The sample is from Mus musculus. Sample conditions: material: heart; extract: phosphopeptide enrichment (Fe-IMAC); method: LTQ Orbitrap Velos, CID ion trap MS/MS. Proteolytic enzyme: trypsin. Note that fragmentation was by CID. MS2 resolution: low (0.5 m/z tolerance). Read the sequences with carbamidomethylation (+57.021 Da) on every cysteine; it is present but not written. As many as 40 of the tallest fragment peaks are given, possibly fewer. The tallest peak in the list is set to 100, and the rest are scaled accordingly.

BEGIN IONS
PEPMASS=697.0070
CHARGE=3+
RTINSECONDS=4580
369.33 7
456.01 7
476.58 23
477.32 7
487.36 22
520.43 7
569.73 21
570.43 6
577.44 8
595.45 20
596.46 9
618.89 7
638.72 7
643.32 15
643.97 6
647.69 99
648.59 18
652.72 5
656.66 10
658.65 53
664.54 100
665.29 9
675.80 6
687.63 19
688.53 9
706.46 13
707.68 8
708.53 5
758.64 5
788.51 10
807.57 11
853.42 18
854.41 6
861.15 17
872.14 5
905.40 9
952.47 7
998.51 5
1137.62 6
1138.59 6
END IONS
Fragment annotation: {"y5": 577.44, "y6 +E": 706.46, "y7 +M[Oxidation]": 853.42, "y8 +V": 952.47, "y14++": 861.15, "b3 +LVR": 369.33, "b9": 1137.62, "b10++ +V": 618.89, "b13++ +M[Oxidation]ET": 807.57, "b14++ +E": 872.14, "b8-H3PO4++": 456.01, "b9-H3PO4++": 520.43, "b11-H3PO4++": 643.32, "b13-H3PO4++": 758.64, "b9++ or b10-H3PO4++": 569.73, "precursor-H3PO4+++": 664.54, "y7 isotope": 854.41}
Best candidate: LVRPLYS[Phospho]VEVM[Oxidation]ETETAR (98%)
Molecular formula: C87H146N23O32PS
Theoretical neutral mass: 2087.9963 Da
Precursor error: +1.4 ppm
Bonds covered: 7 of 16
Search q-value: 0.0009
From protein: Titin (Ttn, A2ASS6)
Position in protein: 13898-13914
Taxon: Mus musculus
Measured neutral mass: 2087.999 Da
Order taken from the database: L1-R3, P4-E9, T15-R17